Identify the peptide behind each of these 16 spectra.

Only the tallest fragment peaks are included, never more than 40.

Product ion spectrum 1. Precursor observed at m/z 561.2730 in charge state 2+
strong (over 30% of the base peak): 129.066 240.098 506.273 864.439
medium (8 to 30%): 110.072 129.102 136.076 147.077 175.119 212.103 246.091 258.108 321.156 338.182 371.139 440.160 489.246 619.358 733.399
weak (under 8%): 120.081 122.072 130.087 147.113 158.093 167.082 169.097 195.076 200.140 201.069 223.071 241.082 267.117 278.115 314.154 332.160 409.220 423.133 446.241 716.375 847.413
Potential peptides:
1) EQMNIPAYR: 99%
Formula: C48H76N14O15S | Theoretical neutral mass: 1120.5335 Da | Bonds covered: 7 of 8
Fragment ions: {"136.08": "imm Y", "158.09": "y1-NH3", "169.10": "int. PA", "175.12": "y1", "240.10": "b2-H2O", "241.08": "b2-NH3", "246.09": "int. MN", "258.11": "b2", "321.16": "y2-NH3", "332.16": "int. PAY", "338.18": "y2", "371.14": "b3-H2O", "409.22": "y3", "489.25": "y4-NH3", "506.27": "y4", "619.36": "y5", "716.38": "y6-NH3", "733.40": "y6", "847.41": "y7-NH3", "864.44": "y7"}

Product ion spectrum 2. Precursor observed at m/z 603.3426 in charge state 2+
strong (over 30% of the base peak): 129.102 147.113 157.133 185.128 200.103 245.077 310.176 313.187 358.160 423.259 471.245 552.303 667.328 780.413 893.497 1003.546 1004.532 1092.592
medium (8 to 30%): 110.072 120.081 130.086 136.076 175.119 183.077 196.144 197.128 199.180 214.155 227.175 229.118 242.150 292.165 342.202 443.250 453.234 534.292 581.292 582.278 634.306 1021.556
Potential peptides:
1) IAQLLDELYK: 99%
Formula: C56H92N12O17 | Theoretical neutral mass: 1204.6703 Da | Bonds covered: 9 of 9
Fragment ions: {"129.10": "y1-H2O", "130.09": "y1-NH3", "136.08": "imm Y", "147.11": "y1", "157.13": "a2", "185.13": "b2", "199.18": "int. LL-CO", "200.10": "int. AQ", "214.16": "int. QL-CO", "227.18": "int. LL", "229.12": "int. LD", "242.15": "int. QL", "245.08": "int. DE", "292.17": "y2-H2O", "310.18": "y2", "313.19": "b3", "342.20": "int. LLD", "358.16": "int. LDE", "423.26": "y3", "471.25": "int. LLDE", "534.29": "y4-H2O", "552.30": "y4", "667.33": "y5", "780.41": "y6", "893.50": "y7", "1003.55": "y8-H2O", "1004.53": "y8-NH3", "1021.56": "y8", "1092.59": "y9"}

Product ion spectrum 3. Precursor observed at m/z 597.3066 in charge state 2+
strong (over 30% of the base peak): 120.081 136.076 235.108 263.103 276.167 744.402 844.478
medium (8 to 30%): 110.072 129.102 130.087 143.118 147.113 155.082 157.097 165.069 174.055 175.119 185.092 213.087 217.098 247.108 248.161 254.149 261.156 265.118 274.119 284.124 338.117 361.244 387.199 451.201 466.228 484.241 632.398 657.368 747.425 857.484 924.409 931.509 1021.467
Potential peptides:
1) FDSPDATVITK: 99%
Formula: C53H84N12O19 | Theoretical neutral mass: 1192.5976 Da | Bonds covered: 7 of 10
Fragment ions: {"120.08": "imm F", "129.10": "y1-H2O", "130.09": "y1-NH3", "147.11": "y1", "157.10": "int. SP-CO", "185.09": "int. SP", "213.09": "int. PD", "235.11": "a2", "248.16": "y2", "263.10": "b2", "284.12": "int. PDA", "361.24": "y3", "484.24": "int. PDATV", "632.40": "y6", "747.43": "y7", "844.48": "y8", "931.51": "y9"}

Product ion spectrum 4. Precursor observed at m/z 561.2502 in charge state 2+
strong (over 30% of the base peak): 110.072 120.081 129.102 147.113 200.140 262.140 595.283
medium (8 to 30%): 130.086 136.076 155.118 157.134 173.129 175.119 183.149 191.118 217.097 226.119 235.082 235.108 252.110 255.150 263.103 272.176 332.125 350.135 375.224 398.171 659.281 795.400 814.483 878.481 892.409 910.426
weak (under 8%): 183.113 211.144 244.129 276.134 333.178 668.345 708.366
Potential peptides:
1) FDSISM(+15.99)YSR: 99%
Formula: C48H72N12O17S | Theoretical neutral mass: 1120.4859 Da | Bonds covered: 4 of 8
Fragment ions: {"120.08": "imm F", "136.08": "imm Y", "175.12": "y1", "235.11": "a2", "263.10": "b2", "332.13": "b3-H2O", "350.14": "b3", "595.28": "y5-CH4SO", "659.28": "y5", "708.37": "y6-CH4SO", "795.40": "y7-CH4SO", "910.43": "y8-CH4SO"}

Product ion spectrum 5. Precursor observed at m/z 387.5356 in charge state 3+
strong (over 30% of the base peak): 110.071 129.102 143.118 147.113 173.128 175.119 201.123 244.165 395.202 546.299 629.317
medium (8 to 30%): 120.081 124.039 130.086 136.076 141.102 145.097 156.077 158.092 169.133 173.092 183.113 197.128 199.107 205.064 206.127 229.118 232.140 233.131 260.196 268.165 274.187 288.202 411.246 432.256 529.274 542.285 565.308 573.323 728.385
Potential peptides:
1) M(+15.99)LTAVSMHVR: 99%
Formula: C48H85N15O14S2 | Theoretical neutral mass: 1159.5842 Da | Bonds covered: 6 of 9
Fragment ions: {"110.07": "imm H", "158.09": "y1-NH3", "175.12": "y1", "197.13": "b2-CH4SO", "206.13": "y3++", "233.13": "a2", "274.19": "y2", "411.25": "y3", "542.29": "y4", "629.32": "y5", "728.39": "y6"}

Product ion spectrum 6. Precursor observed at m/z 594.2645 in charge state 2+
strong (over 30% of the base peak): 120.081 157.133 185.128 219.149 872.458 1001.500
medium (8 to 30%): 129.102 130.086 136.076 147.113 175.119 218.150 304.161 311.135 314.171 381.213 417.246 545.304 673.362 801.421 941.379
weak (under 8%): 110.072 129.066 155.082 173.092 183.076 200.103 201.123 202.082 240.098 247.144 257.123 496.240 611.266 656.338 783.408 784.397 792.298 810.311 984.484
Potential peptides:
1) FVSNEDDYAK: 99%
Formula: C52H74N12O20 | Theoretical neutral mass: 1186.5142 Da | Bonds covered: 6 of 9
Fragment ions: {"120.08": "imm F", "129.10": "y1-H2O", "130.09": "y1-NH3", "136.08": "imm Y", "147.11": "y1", "201.12": "y2-NH3", "218.15": "y2", "219.15": "a2", "247.14": "b2", "381.21": "y3", "496.24": "y4", "611.27": "y5", "941.38": "y8"}

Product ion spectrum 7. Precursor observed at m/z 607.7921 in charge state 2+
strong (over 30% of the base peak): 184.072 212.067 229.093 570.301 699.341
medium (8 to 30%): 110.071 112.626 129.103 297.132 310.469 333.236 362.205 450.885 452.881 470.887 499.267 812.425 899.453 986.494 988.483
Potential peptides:
1) NNSSIEAHNTK: 99%
Formula: C48H79N17O20 | Theoretical neutral mass: 1213.5687 Da | Bonds covered: 7 of 10
Fragment ions: {"110.07": "imm H", "129.10": "y1-H2O", "212.07": "b2-NH3", "229.09": "b2", "362.21": "y3", "499.27": "y4", "570.30": "y5", "699.34": "y6", "812.43": "y7", "899.45": "y8", "986.49": "y9"}

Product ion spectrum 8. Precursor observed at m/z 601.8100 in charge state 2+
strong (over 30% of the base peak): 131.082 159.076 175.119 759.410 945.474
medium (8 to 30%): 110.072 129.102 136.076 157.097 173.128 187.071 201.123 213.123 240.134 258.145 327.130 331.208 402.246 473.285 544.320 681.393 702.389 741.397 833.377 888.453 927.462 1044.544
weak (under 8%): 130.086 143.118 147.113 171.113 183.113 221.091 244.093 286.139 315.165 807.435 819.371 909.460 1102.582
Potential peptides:
1) SAVGEGTGAAAGVR: 99%
Formula: C48H83N17O19 | Theoretical neutral mass: 1201.6051 Da | Bonds covered: 10 of 13
Fragment ions: {"129.10": "int. VG-CO", "131.08": "a2", "143.12": "int. AV-CO", "157.10": "int. VG", "159.08": "b2", "171.11": "int. AV", "175.12": "y1", "187.07": "int. GE", "240.13": "b3-H2O", "244.09": "int. GEG", "258.15": "b3", "286.14": "int. VGE", "315.17": "b4", "331.21": "y3", "402.25": "y4", "473.29": "y5", "544.32": "y6", "702.39": "y8", "741.40": "y9-H2O", "759.41": "y9", "888.45": "y10", "927.46": "y11-H2O", "945.47": "y11", "1044.54": "y12"}

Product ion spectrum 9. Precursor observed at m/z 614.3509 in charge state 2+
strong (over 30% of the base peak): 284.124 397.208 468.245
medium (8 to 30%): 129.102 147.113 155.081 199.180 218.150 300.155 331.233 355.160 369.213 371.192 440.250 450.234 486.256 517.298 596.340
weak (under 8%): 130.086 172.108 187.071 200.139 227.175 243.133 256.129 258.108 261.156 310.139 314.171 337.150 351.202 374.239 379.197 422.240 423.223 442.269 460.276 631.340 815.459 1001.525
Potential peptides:
1) LLGEAIEQLNK: 90%
Formula: C54H94N14O18 | Theoretical neutral mass: 1226.6871 Da | Bonds covered: 6 of 10
Fragment ions: {"129.10": "y1-H2O", "130.09": "y1-NH3", "147.11": "y1", "199.18": "a2", "227.18": "b2", "261.16": "y2", "374.24": "y3", "631.34": "y5", "815.46": "y7", "1001.53": "y9"}

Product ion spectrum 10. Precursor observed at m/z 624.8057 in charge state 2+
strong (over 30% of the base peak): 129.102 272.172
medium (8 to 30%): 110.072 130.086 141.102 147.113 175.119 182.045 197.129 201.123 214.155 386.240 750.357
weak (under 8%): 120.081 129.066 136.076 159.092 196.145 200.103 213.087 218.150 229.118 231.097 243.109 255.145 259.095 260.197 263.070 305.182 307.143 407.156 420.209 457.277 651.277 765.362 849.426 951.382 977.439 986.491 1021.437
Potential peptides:
1) KVYDQMPDPR: 90%
Formula: C54H85N15O17S | Theoretical neutral mass: 1247.5969 Da | Bonds covered: 4 of 9
Fragment ions: {"136.08": "imm Y", "175.12": "y1", "255.15": "y2-NH3", "272.17": "y2", "407.16": "int. YDQ", "765.36": "b6", "977.44": "b8", "1021.44": "y8"}

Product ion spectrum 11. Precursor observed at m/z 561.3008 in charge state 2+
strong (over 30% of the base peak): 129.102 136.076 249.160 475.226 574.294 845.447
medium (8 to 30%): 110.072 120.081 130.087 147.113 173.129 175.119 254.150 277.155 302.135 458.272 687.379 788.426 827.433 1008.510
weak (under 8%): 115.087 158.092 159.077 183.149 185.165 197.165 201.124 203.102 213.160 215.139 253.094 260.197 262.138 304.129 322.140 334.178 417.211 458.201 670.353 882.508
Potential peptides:
1) LYGTLVGNER: 99%
Formula: C49H80N14O16 | Theoretical neutral mass: 1120.5877 Da | Bonds covered: 7 of 9
Fragment ions: {"136.08": "imm Y", "158.09": "y1-NH3", "159.08": "int. GT", "175.12": "y1", "185.17": "int. LV-CO", "213.16": "int. LV", "215.14": "int. TL", "249.16": "a2", "277.16": "b2", "304.13": "int. YGT-H2O", "322.14": "int. YGT", "334.18": "b3", "417.21": "b4-H2O", "458.20": "y4-NH3", "475.23": "y4", "574.29": "y5", "670.35": "y6-NH3", "687.38": "y6", "788.43": "y7", "827.43": "y8-H2O", "845.45": "y8", "1008.51": "y9"}

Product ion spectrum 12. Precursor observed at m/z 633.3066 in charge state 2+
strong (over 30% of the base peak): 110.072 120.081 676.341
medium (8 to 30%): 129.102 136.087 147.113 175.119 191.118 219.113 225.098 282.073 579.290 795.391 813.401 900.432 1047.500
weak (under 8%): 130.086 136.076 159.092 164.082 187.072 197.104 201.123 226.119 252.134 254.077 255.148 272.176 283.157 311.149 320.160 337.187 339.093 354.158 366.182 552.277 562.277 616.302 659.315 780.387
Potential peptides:
1) AFFSHPGAFER: 99%
Formula: C60H80N16O15 | Theoretical neutral mass: 1264.5989 Da | Bonds covered: 6 of 10
Fragment ions: {"110.07": "imm H", "120.08": "imm F", "175.12": "y1", "191.12": "a2", "197.10": "int. SH-CO", "219.11": "b2", "225.10": "int. SH", "226.12": "int. PGA", "366.18": "b3", "579.29": "y5", "659.32": "y6-NH3", "676.34": "y6", "795.39": "y7-H2O", "813.40": "y7", "900.43": "y8", "1047.50": "y9"}

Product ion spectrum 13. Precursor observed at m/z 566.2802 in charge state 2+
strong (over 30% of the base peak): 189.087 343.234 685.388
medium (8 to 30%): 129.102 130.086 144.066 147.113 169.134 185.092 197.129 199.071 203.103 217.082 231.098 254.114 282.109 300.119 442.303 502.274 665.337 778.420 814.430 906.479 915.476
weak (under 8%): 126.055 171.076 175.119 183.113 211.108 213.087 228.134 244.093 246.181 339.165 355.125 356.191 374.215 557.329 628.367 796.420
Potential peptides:
1) DTTEGADVPVK: 99%
Formula: C47H78N12O20 | Theoretical neutral mass: 1130.5455 Da | Bonds covered: 9 of 10
Fragment ions: {"129.10": "y1-H2O", "130.09": "y1-NH3", "147.11": "y1", "169.13": "int. VP-CO", "185.09": "int. TT-H2O", "189.09": "a2", "197.13": "int. VP", "199.07": "b2-H2O", "203.10": "int. TT", "213.09": "int. TE-H2O", "217.08": "b2", "231.10": "int. TE", "244.09": "int. GAD", "246.18": "y2", "300.12": "b3-H2O", "343.23": "y3", "442.30": "y4", "557.33": "y5", "628.37": "y6", "685.39": "y7", "796.42": "y8-H2O", "814.43": "y8", "915.48": "y9"}

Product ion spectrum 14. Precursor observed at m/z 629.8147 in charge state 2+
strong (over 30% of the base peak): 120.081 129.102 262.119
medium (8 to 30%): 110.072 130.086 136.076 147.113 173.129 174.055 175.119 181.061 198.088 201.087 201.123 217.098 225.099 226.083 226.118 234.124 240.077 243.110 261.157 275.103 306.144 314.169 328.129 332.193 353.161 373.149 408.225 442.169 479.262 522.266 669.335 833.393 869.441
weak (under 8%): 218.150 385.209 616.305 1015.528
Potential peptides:
1) QNFSIFNFNK: 99%
Formula: C59H83N15O16 | Theoretical neutral mass: 1257.6142 Da | Bonds covered: 7 of 9
Fragment ions: {"120.08": "imm F", "129.10": "y1-H2O", "130.09": "y1-NH3", "147.11": "y1", "173.13": "int. SI-CO", "201.12": "int. SI", "225.10": "b2-H2O", "226.08": "b2-NH3", "234.12": "int. NF-CO", "243.11": "b2", "261.16": "y2", "262.12": "int. NF", "373.15": "b3-NH3", "408.23": "y3", "522.27": "y4", "669.34": "y5", "833.39": "b7-H2O", "869.44": "y7"}

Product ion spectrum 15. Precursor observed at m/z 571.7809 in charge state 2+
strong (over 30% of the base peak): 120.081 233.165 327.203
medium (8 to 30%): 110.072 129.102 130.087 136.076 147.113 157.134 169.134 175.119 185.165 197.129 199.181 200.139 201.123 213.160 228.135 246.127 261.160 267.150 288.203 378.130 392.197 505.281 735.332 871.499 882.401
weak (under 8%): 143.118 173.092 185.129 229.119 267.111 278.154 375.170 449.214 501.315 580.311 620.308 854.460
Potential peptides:
1) IFFDDINMK: 99%
Formula: C53H79N11O15S | Theoretical neutral mass: 1141.5478 Da | Bonds covered: 7 of 8
Fragment ions: {"120.08": "imm F", "129.10": "y1-H2O", "130.09": "y1-NH3", "147.11": "y1", "233.17": "a2", "261.16": "b2", "278.15": "y2", "375.17": "y3-NH3", "378.13": "int. FDD", "392.20": "y3", "505.28": "y4", "620.31": "y5", "735.33": "y6", "882.40": "y7"}

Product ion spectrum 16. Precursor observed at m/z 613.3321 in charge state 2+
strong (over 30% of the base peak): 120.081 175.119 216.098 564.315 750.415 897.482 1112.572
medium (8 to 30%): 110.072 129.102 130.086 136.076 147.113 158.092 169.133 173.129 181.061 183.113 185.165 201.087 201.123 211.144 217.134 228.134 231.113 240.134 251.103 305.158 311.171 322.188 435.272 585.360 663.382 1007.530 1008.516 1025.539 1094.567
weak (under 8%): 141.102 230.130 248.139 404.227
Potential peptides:
1) ISQFSVELFR: 99%
Formula: C57H88N14O16 | Theoretical neutral mass: 1224.6503 Da | Bonds covered: 9 of 9
Fragment ions: {"120.08": "imm F", "158.09": "y1-NH3", "173.13": "a2", "175.12": "y1", "183.11": "b2-H2O", "201.12": "b2", "216.10": "int. SQ", "305.16": "y2-NH3", "311.17": "b3-H2O", "322.19": "y2", "435.27": "y3", "564.32": "y4", "663.38": "y5", "750.42": "y6", "897.48": "y7", "1007.53": "y8-H2O", "1008.52": "y8-NH3", "1025.54": "y8", "1094.57": "y9-H2O", "1112.57": "y9"}

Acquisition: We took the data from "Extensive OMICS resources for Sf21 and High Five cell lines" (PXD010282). The study covers Spodoptera frugiperda and Trichoplusia ni. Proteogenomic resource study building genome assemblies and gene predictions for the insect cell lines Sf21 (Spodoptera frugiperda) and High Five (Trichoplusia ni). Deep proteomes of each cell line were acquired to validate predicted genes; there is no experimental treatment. Protease: trypsin. Fragment m/z values are singly charged equivalents where a charge could be assigned, and as recorded otherwise.